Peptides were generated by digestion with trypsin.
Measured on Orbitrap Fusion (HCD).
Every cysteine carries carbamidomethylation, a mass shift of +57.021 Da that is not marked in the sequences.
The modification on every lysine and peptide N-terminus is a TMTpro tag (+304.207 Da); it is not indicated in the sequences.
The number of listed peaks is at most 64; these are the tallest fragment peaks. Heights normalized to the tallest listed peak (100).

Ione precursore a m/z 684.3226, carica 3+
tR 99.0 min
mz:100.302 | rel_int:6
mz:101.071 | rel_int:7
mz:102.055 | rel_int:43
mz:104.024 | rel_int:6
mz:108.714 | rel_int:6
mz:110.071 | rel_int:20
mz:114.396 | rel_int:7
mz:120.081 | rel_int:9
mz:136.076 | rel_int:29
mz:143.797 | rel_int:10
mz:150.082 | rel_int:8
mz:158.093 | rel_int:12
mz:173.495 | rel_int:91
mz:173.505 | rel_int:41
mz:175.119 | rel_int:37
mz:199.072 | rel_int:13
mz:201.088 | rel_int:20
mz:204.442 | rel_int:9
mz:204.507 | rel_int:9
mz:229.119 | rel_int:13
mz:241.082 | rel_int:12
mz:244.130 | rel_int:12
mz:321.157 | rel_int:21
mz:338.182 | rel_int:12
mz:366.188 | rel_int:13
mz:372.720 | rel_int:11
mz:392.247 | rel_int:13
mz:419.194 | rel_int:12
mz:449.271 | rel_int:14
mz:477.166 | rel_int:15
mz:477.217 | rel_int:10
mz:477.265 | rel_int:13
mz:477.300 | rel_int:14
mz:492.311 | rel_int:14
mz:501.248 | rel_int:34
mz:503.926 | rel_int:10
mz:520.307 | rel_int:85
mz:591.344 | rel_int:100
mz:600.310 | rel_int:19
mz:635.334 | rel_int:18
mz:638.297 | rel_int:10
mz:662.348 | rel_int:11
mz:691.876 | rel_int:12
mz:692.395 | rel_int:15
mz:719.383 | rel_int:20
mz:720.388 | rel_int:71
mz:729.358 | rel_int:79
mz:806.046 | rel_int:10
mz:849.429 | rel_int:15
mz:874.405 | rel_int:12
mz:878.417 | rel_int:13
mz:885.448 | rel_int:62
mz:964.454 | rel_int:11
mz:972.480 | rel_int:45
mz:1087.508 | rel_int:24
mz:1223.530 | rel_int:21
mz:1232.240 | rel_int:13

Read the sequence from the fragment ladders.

With m/z 684.3226 and charge 3+, the precursor has a neutral mass of 2049.946 Da.

y ions: C-terminus first, starting mass water plus a proton (19.018):
y1 175.119: +156.101 = R
y2 338.182: +163.063 = Y
y3 501.248: +163.066 = Y
y4 600.310: +99.062 = V
y5 729.358: +129.048 = E
y? 885.448: +156.090 = a gap that may be R, or G + V (this step gives no order)
y? 972.480: +87.032 = S
y? 1087.508: +115.028 = D
The whole peptide (MH+) lies 963.45 above the last y ion, matching a gap, not read here

b ladder as read from the N-terminus, with a proton (1.007) as the base:
b1 392.247: +391.240 = S with the terminal +304.21
b2 449.271: +57.024 = G
b3 520.307: +71.036 = A
b4 591.344: +71.037 = A
b5 720.388: +129.044 = E
b6 849.429: +129.041 = E
b7 964.454: +115.025 = D
b? 1223.530: +259.076 = a gap, not read here

Joining the ladders at b 1223.530 and y 885.448: 57.02 = G
Joining the ladders at b 1223.530 and y 729.358: 99.07 = V

Match = SGAAEEDDSGVEVYYR, mass (calc.) = 2049.945 Da.

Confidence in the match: almost certain
Assignments: b(4) = 591.344 | b(3) = 520.307 | y(5) = 729.358 | b(5) = 720.388 | y(7) = 885.448 | y(8) = 972.480 | imm. E = 102.055 | y(1) = 175.119 | y(3) = 501.248 | imm. Y = 136.076 | y(9) = 1087.508 | y(2)-NH3 = 321.157 | b(10) = 1223.530 | int(AE) = 201.088 | y(4) = 600.310 | b(6) = 849.429 | a(5) = 692.395 | b(2) = 449.271 | a(3) = 492.311 | int(VE) = 229.119 | b(1) = 392.247 | y(2) = 338.182 | int(SGV) = 244.130 | y(1)-NH3 = 158.093 | b(7) = 964.454